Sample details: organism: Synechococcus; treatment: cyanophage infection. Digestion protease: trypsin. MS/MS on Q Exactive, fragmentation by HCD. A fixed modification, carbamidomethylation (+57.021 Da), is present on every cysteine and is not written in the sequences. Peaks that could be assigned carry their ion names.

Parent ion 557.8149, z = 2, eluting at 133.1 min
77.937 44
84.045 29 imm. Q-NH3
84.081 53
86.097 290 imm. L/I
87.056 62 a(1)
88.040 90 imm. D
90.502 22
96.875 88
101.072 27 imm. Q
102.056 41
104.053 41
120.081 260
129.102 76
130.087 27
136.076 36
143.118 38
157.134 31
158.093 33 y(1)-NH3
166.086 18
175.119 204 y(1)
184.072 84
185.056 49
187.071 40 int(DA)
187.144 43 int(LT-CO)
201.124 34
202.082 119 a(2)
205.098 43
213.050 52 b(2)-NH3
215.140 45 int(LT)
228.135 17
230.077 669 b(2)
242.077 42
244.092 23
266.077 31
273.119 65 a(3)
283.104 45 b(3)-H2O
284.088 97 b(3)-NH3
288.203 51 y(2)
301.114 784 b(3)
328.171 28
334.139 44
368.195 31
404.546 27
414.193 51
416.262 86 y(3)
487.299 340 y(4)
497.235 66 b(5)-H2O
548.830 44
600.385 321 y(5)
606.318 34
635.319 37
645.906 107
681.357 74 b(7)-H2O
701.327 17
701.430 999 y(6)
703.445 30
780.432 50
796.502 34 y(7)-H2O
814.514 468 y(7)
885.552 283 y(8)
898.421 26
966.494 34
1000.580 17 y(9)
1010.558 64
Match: NDALTLAQIR
How sure: confident, 99%
PTMs: none | Formula: C47H83N15O16 | Monoisotopic mass: 1113.6142 Da | Error: +0.9 ppm | Share of listed intensity explained: 76% | Order taken from the database: none